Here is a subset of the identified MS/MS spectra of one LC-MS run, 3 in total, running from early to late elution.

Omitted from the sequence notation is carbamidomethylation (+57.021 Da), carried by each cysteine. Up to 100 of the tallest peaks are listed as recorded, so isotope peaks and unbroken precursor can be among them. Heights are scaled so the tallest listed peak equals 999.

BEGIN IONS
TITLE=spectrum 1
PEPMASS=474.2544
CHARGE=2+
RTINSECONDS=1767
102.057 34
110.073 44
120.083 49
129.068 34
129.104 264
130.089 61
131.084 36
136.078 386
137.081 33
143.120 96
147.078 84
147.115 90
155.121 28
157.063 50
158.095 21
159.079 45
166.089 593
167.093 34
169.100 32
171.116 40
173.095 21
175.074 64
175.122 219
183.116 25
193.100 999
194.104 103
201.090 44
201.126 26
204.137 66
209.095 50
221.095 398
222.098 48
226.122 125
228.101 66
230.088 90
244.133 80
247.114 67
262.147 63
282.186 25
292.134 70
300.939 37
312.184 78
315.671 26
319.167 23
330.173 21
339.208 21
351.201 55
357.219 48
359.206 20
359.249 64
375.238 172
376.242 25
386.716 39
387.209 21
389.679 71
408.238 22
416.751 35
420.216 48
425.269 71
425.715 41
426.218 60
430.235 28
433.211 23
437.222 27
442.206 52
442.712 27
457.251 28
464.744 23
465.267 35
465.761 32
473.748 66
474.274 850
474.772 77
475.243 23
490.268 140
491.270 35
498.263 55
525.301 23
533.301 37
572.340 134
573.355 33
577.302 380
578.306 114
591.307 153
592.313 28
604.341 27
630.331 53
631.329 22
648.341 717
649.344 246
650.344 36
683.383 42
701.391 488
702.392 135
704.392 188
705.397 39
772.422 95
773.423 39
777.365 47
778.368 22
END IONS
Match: VM(+15.99)PALTDGK (0.90)
Modifications: oxidation on M2 | Source protein: Thymidylate kinase (tmk, A0A1D2KF56) | Measured neutral mass: 946.494 Da | Order not fixed by the main ion series: V1-M2
Marked peaks: 147.115 is y1, 204.137 is y2, 319.167 is y3, 420.216 is y4, 533.301 is y5, 604.341 is y6, 701.391 is y7, 351.201 is y7^2, 247.114 is b2, 129.104 is y1-18, 130.089 is y1-17, 683.383 is y7-18, 183.116 is b2-64, 702.392 is y7 iso1

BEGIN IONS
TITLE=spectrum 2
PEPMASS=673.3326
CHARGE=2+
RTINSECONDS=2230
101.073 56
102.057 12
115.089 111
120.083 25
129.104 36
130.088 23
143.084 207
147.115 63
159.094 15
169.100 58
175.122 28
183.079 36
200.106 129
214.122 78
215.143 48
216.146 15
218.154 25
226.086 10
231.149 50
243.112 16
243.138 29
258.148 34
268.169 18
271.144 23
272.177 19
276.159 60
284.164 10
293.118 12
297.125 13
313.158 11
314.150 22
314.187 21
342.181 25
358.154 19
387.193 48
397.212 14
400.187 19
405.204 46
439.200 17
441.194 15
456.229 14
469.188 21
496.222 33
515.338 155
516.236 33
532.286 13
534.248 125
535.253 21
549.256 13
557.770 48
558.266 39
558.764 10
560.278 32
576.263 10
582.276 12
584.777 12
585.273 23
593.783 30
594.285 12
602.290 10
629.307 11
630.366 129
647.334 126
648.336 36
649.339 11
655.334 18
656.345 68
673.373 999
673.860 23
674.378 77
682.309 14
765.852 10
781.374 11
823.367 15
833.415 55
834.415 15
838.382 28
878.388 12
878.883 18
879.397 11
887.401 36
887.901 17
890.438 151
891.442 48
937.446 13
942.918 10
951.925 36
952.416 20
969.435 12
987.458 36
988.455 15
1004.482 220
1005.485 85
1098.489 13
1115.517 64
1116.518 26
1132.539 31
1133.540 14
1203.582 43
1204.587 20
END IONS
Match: AAAQNGWIEEEK (0.99)
Modifications: none | Source protein: Delta-aminolevulinic acid dehydratase (hemB, A0A291KIZ4) | Measured neutral mass: 1344.651 Da | Order not fixed by the main ion series: none
Marked peaks: 147.115 is y1, 276.159 is y2, 405.204 is y3, 534.248 is y4, 647.334 is y5, 833.415 is y6, 890.438 is y7, 1004.482 is y8, 1132.539 is y9, 1203.582 is y10, 602.290 is y10^2, 143.084 is b2, 214.122 is b3, 342.181 is b4, 456.229 is b5, 129.104 is y1-18, 130.088 is y1-17, 258.148 is y2-18, 387.193 is y3-18, 516.236 is y4-18, 987.458 is y8-17, 1115.517 is y9-17, 557.770 is y9-18^2, 593.783 is y10-17^2, 439.200 is b5-17, 496.222 is b6-17, 682.309 is b7-17, 115.089 is a2, 314.187 is a4, 200.106 is int(AQ), 215.143 is int(IE-28), 243.112 is int(QN), 243.138 is int(IE), 271.144 is int(AAQ), 314.150 is int(AQN), 358.154 is int(NGW), 558.266 is int(WIEE), 101.073 is immonium Q, 102.057 is immonium E, 159.094 is immonium W, 216.146 is int(IE-28) iso1, 535.253 is y4 iso1, 594.285 is y10-17^2 iso1, 648.336 is y5 iso1, 649.339 is y5 iso2, 834.415 is y6 iso1, 891.442 is y7 iso1, 988.455 is y8-17 iso1, 1005.485 is y8 iso1, 1116.518 is y9-17 iso1, 1133.540 is y9 iso1, 1204.587 is y10 iso1

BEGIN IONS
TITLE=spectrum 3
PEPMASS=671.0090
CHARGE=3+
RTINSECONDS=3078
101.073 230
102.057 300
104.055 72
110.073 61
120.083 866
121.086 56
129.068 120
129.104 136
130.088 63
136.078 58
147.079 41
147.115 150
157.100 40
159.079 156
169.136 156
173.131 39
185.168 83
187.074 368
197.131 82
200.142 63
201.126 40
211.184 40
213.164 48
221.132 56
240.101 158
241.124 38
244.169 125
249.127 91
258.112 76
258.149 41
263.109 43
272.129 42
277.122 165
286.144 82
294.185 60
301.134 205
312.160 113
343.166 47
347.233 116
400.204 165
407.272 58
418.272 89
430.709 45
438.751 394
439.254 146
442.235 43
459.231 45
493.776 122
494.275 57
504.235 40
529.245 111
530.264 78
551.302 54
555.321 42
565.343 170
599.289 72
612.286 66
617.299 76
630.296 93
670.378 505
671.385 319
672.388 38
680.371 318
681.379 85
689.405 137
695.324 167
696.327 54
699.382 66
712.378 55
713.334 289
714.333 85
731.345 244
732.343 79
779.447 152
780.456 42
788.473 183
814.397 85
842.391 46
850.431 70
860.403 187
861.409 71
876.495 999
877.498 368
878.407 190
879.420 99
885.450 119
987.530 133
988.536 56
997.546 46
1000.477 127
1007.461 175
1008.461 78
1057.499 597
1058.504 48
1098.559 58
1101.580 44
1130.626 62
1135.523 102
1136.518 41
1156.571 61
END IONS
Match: YHVETTFEQPVDFASIK (0.99)
Modifications: none | Source protein: Class I SAM-dependent rRNA methyltransferase (rlmI, A0A1D2K448) | Measured neutral mass: 2010.005 Da | Order not fixed by the main ion series: Y1-H2, F7-E8, S15-I16
Marked peaks: 147.115 is y1, 347.233 is y3, 418.272 is y4, 565.343 is y5, 680.371 is y6, 779.447 is y7, 876.495 is y8, 438.751 is y8^2, 301.134 is b2, 400.204 is b3, 529.245 is b4, 630.296 is b5, 731.345 is b6, 1007.461 is b8, 504.235 is b8^2, 1135.523 is b9, 129.104 is y1-18, 130.088 is y1-17, 201.126 is y4-17^2, 987.530 is y9-17, 493.776 is y9-18^2, 612.286 is b5-18, 713.334 is b6-18, 860.403 is b7-18, 430.709 is b7-18^2, 159.079 is int(AS), 169.136 is int(PV-28), 197.131 is int(PV), 221.132 is int(TF-28), 240.101 is int(EQ-18), 249.127 is int(TF), 258.112 is int(EQ), 263.109 is int(DF), 277.122 is int(FE), 312.160 is int(PVD), 459.231 is int(PVDF), 530.264 is int(PVDFA), 617.299 is int(PVDFAS), 101.073 is immonium Q, 102.057 is immonium E, 110.073 is immonium H, 120.083 is immonium F, 136.078 is immonium Y, 121.086 is immonium F iso1, 439.254 is y8^2 iso1, 494.275 is y9-18^2 iso1, 681.379 is y6 iso1, 714.333 is b6-18 iso1, 732.343 is b6 iso1, 780.456 is y7 iso1, 861.409 is b7-18 iso1, 877.498 is y8 iso1, 988.536 is y9-17 iso1, 1008.461 is b8 iso1, 1136.518 is b9 iso1
Another precursor seems to contribute: DAVGDADYELFK [z=2] - 187.074 is b2, 286.144 is b3, 294.185 is y2, 343.166 is b4, 407.272 is y3, 699.382 is y5, 885.450 is y7, 1000.477 is y8, 1057.499 is y9, 1156.571 is y10

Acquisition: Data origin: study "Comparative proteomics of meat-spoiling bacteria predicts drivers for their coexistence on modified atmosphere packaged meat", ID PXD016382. The sample: material: bacterial cells; medium: meat simulation medium; time: exponential growth phase. Digestion enzyme: trypsin. The instrument in this experiment was Q Exactive HF-X; ions were fragmented by HCD.